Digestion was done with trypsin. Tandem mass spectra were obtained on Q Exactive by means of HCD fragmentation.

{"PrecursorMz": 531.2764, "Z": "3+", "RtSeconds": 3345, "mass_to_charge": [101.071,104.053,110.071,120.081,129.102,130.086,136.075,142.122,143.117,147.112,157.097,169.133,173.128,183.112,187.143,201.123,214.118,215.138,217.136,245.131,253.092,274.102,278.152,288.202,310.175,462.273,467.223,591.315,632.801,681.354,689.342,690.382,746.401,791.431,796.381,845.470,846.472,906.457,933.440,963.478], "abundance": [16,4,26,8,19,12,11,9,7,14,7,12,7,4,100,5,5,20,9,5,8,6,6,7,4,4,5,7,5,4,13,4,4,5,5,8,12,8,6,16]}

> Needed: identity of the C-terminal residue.
Lysine [K].

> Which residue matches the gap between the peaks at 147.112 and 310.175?
The separation is 163.063, consistent with tyrosine (Y) at residue mass 163.063.

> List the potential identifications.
{"TIIMTVHDVGTNYK": "very strong, 99%"}

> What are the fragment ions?
104.053 -> M immonium, 110.071 -> H immonium, 129.102 -> y(1)-H2O, 130.086 -> y(1)-NH3, 136.075 -> Y immonium, 147.112 -> y(1), 173.128 -> internal TV-CO, 183.112 -> internal TV-H2O, 187.143 -> a(2), 201.123 -> internal TV, 215.138 -> b(2), 217.136 -> internal IM-CO, 245.131 -> internal IM, 253.092 -> internal HD, 310.175 -> y(2), 467.223 -> y(8)++, 632.801 -> y(11)++, 681.354 -> y(6), 689.342 -> y(12)++, 796.381 -> y(7), 933.440 -> y(8)
Likely co-fragmented peptide: VGDTVEALMK [z=2] - 157.097 -> b(2), 278.152 -> y(2), 462.273 -> y(4), 591.315 -> y(5), 690.382 -> y(6), 791.431 -> y(7), 906.457 -> y(8), 963.478 -> y(9)